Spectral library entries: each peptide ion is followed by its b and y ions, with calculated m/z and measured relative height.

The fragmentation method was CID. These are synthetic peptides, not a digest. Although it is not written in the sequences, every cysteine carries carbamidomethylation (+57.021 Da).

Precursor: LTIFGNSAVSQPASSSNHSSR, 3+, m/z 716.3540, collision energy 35
215.139,2 = b2
328.223,2 = b3
344.162,2 = y6^2
431.194,2 = y8^2
475.292,4 = b4
486.242,2 = y4
515.239,13 = y10^2
532.313,2 = b5
579.268,4 = y11^2
600.285,1 = y5
622.784,21 = y12^2
646.356,5 = b6
672.319,23 = y13^2
687.317,2 = y6
707.837,22 = y14^2
733.388,1 = b7
751.353,19 = y15^2
774.349,3 = y7
808.375,19 = y16^2
836.885,84 = y17^2
861.381,3 = y8
903.493,7 = b9
910.420,100 = y18^2
932.418,2 = y9
966.962,44 = y19^2
986.972,13 = b20^2
990.525,2 = b10
1017.485,4 = y20^2
1029.471,8 = y10
1118.584,2 = b11
1157.529,1 = y11
1244.561,1 = y12

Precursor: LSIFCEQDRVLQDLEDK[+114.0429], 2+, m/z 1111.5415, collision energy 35
376.183,19 = y2
505.225,9 = y3
537.277,1 = y8^2
615.328,2 = y9^2
618.309,19 = y4
624.806,2 = b10^2
681.348,1 = b11^2
733.336,30 = y5
745.377,1 = b12^2
750.349,2 = b6
802.891,6 = b13^2
859.433,1 = b14^2
861.395,12 = y6
878.408,3 = b7
881.407,6 = y13^2
923.954,3 = b15^2
954.941,15 = y14^2
974.479,22 = y7
981.467,7 = b16^2
993.435,9 = b8
1011.483,8 = y15^2
1055.000,100 = y16^2
1073.547,8 = y8
1149.536,12 = b9
1229.648,20 = y9
1248.604,36 = b10
1344.675,6 = y10
1361.688,70 = b11
1472.734,6 = y11
1489.747,69 = b12
1601.777,4 = y12
1604.774,47 = b13
1717.858,42 = b14
1761.807,6 = y13
1846.900,39 = b15
1908.876,1 = y14
1961.927,33 = b16

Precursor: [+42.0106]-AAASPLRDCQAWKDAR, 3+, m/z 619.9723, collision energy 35
185.092,2 = b2
246.156,27 = y2
256.129,7 = b3
338.182,2 = y5^2
343.161,3 = b4
355.203,2 = b7^2
361.183,1 = y3
373.701,2 = y6^2
412.717,1 = b8^2
440.214,9 = b5
489.278,4 = y4
492.732,2 = b9^2
517.745,7 = y8^2
553.298,5 = b6
556.761,4 = b10^2
575.259,5 = y9^2
592.280,6 = b11^2
653.309,2 = y10^2
675.357,7 = y5
685.320,2 = b12^2
709.399,3 = b7
746.394,4 = y6
758.378,38 = y12^2
801.894,39 = y13^2
806.880,100 = b14^2
824.426,6 = b8
837.412,20 = y14^2
842.399,1 = b15^2
872.931,6 = y15^2
1112.515,1 = b10
1183.552,2 = b11
1369.632,1 = b12

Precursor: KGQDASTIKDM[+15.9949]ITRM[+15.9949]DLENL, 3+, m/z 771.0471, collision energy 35
246.145,3 = y2
375.187,1 = y3
429.209,3 = b4
488.271,4 = y4
500.246,1 = b5
522.770,7 = b10^2
560.787,3 = y9^2
587.278,4 = b6
596.287,3 = b11^2
603.298,4 = y5
634.305,1 = y10^2
652.829,6 = b12^2
688.326,4 = b7
691.818,4 = y11^2
703.353,4 = b13^2
750.334,100 = y6
755.866,23 = y12^2
781.404,4 = b14^2
801.410,9 = b8
812.408,3 = y13^2
854.921,6 = b15^2
862.932,4 = y14^2
906.435,3 = y7
912.435,17 = b16^2
929.505,4 = b9
941.966,14 = y16^2
968.977,17 = b17^2
999.480,4 = y17^2
1007.483,4 = y8
1033.498,48 = b18^2
1044.532,3 = b10
1063.509,1 = y18^2
1090.520,6 = b19^2
1092.020,36 = y19^2
1267.602,1 = y10

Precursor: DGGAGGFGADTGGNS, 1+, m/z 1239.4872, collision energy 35
435.183,4 = y5
550.210,4 = y6
562.226,7 = b7
619.247,3 = b8
621.247,5 = y7
678.269,35 = y8
690.284,27 = b9
805.311,45 = b10
825.337,24 = y9
882.359,30 = y10
906.359,46 = b11
939.380,63 = y11
963.380,24 = b12
1010.417,17 = y12
1020.402,24 = b13
1067.439,36 = y13
1124.460,18 = y14
1134.445,100 = b14

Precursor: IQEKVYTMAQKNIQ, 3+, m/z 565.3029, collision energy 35
242.150,6 = b2
260.160,2 = y2
315.682,2 = y5^2
351.201,7 = y6^2
371.193,2 = b3
374.203,2 = y3
416.721,6 = y7^2
431.737,5 = b7^2
467.245,5 = y8^2
497.257,10 = b8^2
502.298,11 = y4
532.776,16 = b9^2
548.776,4 = y9^2
596.805,7 = b10^2
598.311,1 = y10^2
598.356,3 = b5
630.357,24 = y5
660.853,3 = b11^2
662.358,3 = y11^2
701.394,26 = y6
717.874,26 = b12^2
726.879,37 = y12^2
761.419,5 = b6
774.416,100 = b13^2
790.909,7 = y13^2
832.435,6 = y7
862.467,7 = b7
933.482,3 = y8
993.507,6 = b8
1064.544,2 = b9
1192.603,1 = b10

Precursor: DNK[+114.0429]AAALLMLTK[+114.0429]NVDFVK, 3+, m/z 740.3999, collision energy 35
230.077,3 = b2
246.181,8 = y2
343.167,3 = b6^2
393.250,30 = y3
399.709,5 = b7^2
456.251,12 = b8^2
472.215,38 = b3
482.267,12 = y7^2
508.277,50 = y4
521.771,10 = b9^2
532.790,28 = y8^2
543.252,20 = b4
578.313,5 = b10^2
589.332,38 = y9^2
607.345,18 = y5
614.289,15 = b5
628.837,15 = b11^2
654.853,38 = y10^2
685.326,20 = b6
711.395,38 = y11^2
721.388,83 = y6
749.906,5 = b12^2
767.937,10 = y12^2
798.410,60 = b7
803.455,23 = y13^2
806.927,10 = b13^2
838.974,68 = y14^2
856.462,25 = b14^2
874.492,100 = y15^2
911.495,30 = b8
913.975,20 = b15^2
963.526,38 = y7
987.509,25 = b16^2
995.561,65 = y16^2
1037.043,20 = b17^2
1042.535,25 = b9
1052.583,5 = y17^2
1064.573,53 = y8
1155.619,10 = b10
1177.658,23 = y9
1256.667,5 = b11
1308.698,12 = y10

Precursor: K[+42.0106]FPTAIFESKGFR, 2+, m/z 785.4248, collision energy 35
318.181,7 = b2
379.209,4 = y3
415.234,1 = b3
507.304,2 = y4
516.282,1 = b4
527.788,4 = y9^2
578.311,1 = y10^2
587.319,3 = b5
594.336,9 = y5
626.838,100 = y11^2
698.369,2 = b12^2
700.403,16 = b6
723.378,7 = y6
847.471,2 = b7
870.447,21 = y7
976.514,3 = b8
983.531,16 = y8
1054.568,10 = y9
1155.616,4 = y10
1191.641,3 = b10
1252.668,69 = y11
1395.731,1 = b12
1399.737,1 = y12

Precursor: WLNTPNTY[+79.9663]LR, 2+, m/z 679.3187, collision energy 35
288.203,5 = y2
300.171,20 = b2
414.214,16 = b3
422.192,12 = y6^2
472.716,1 = y7^2
515.261,20 = b4
529.737,17 = y8^2
531.233,5 = y3
586.279,6 = y9^2
612.314,2 = b5
632.280,5 = y4
726.357,2 = b6
746.323,6 = y5
827.405,1 = b7
843.376,100 = y6
944.424,45 = y7
1058.467,65 = y8
1070.434,2 = b8
1171.551,2 = y9
1183.518,4 = b9

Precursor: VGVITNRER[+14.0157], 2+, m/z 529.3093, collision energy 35
157.097,3 = b2
189.135,55 = y1
256.166,35 = b3
294.664,5 = y4^2
318.177,14 = y2
345.188,8 = y5^2
369.250,5 = b4
370.724,5 = b7^2
401.730,27 = y6^2
435.246,2 = b8^2
451.264,20 = y7^2
470.297,3 = b5
474.278,4 = y3
479.775,26 = y8^2
584.340,1 = b6
588.321,8 = y4
689.369,23 = y5
740.441,15 = b7
802.453,7 = y6
869.484,100 = b8
901.521,1 = y7